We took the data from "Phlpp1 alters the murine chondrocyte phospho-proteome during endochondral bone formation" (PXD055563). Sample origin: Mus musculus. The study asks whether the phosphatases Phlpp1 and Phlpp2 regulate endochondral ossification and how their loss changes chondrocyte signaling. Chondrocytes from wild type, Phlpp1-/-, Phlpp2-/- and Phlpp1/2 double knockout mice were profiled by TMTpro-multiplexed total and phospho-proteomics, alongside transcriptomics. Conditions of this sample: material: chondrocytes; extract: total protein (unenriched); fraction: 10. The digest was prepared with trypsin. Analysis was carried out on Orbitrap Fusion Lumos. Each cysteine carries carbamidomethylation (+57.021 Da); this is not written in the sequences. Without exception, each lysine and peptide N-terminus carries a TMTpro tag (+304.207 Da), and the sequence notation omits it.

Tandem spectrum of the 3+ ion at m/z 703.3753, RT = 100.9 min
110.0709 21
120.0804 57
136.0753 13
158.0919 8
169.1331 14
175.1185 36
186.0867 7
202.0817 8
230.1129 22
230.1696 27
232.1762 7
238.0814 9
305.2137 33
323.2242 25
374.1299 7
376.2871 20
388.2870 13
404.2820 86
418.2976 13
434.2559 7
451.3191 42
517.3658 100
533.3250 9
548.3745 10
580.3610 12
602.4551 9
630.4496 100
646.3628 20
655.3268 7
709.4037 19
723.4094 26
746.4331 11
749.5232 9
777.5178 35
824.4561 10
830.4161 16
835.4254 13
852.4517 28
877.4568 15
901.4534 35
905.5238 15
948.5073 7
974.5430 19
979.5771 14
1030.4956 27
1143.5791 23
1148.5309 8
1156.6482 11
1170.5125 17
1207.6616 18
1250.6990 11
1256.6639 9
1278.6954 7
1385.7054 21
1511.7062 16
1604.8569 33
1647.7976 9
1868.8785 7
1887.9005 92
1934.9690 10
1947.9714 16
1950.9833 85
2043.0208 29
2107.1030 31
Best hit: RFDEILEAS(-h2o)DGIMVAR - 0.45; RFDEILEASD(-h2o)GIMVAR - 0.40
Positional isomers that this scan does not fully resolve.
Measured neutral mass: 2107.104 Da
Peak labels under the best match: 120.08 is imm F; 158.09 is y(1)-NH3; 175.12 is y(1); 305.21 is whole tag; 646.36 is y(6); 723.41 is b(3); 824.46 is a(4); 830.42 is y(8); 835.43 is b(4)-NH3; 852.45 is b(4); 901.45 is y(9); 948.51 is b(5)-NH3; 1030.50 is y(10); 1143.58 is y(11); 1207.66 is b(7); 1250.70 is a(8); 1256.66 is y(12); 1278.70 is b(8); 1385.71 is y(13); 1647.80 is y(15)